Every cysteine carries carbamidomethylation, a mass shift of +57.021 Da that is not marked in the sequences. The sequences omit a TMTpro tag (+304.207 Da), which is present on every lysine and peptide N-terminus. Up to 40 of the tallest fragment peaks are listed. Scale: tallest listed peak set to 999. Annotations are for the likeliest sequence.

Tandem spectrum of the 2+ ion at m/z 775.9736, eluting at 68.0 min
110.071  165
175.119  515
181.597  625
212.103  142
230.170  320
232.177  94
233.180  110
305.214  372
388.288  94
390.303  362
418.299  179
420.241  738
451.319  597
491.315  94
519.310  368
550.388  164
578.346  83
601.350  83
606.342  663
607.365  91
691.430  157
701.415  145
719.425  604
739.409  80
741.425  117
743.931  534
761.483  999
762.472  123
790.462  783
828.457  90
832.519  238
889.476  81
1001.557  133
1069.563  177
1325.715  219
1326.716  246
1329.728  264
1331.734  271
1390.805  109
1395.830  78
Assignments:
y1 +K: 451.32
y2 +V: 550.39
y4 +PN: 761.48
y5 +A: 832.52
b1 +D: 420.24
b2 +V: 519.31
b3 +S: 606.34
b4 +L: 719.43
b5 +A: 790.46
b7 +PN: 1001.56
b4-H2O: 701.42
a2: 491.32
a3: 578.35
a4: 691.43
a5: 762.47
internal PN: 212.10
intact tag: 305.21
Putative peptide: DVSLAPNVK - high
Modified residues: only the fixed ones | Calculated monoisotopic mass: 1549.9325 Da | Mass error: +0.1 ppm | Matched intensity: 57% | Cleavages seen: 7 of 8 | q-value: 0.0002 | Order not fixed by the main ion series: P6-N7

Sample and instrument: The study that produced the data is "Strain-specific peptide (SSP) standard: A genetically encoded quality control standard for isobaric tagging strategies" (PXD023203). This one is from Mus musculus. Recorded for this sample: material: liver; mixed channels: liver from 8 mouse strains (129S1/SvImJ, A/J, C57BL/6J, CAST/EiJ, NOD/ShiLtJ, NZO/HlLtJ, PWK/PhJ, WSB/EiJ). Digested with trypsin. Instrument used: Orbitrap Eclipse. Fragmentation used: HCD.